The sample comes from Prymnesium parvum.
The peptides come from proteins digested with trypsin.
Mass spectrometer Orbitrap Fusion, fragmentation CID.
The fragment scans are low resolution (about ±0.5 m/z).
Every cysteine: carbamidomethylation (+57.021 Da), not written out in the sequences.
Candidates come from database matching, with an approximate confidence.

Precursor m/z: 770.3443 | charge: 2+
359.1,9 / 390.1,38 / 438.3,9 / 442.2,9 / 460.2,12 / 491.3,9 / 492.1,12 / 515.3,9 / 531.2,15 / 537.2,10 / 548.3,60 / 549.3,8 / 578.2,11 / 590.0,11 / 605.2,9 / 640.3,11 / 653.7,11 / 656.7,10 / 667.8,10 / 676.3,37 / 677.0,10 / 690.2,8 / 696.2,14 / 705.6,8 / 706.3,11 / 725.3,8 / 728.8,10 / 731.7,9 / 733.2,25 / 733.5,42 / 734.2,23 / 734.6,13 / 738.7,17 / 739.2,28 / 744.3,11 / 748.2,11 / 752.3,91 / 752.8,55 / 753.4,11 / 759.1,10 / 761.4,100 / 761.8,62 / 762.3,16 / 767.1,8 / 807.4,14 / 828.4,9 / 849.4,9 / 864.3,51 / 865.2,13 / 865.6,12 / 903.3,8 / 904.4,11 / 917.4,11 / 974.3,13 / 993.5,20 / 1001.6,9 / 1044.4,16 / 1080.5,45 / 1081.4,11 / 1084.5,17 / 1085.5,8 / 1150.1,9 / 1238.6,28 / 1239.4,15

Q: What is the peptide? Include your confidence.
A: MGLGTSEMGQGTGASR [firm]

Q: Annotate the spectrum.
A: b(4) (359.1), y(4) (390.1), b(5)-18 (442.2), b(5) (460.2), y(5) (491.3), y(6) (548.3), y(6) M+1 (549.3), y(7) or b(7) (676.3), y(8) (733.5), p-18(2+) (761.4), b(8) (807.4), y(9) or b(9) (864.3), b(10)-18 (974.3), y(10) (993.5), y(11) (1080.5), y(11) M+1 (1081.4), y(13) (1238.6), y(13) M+1 (1239.4)

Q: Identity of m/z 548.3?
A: m/z 548.3 is y(6): the last 6 residues (GTGASR), charge 1+.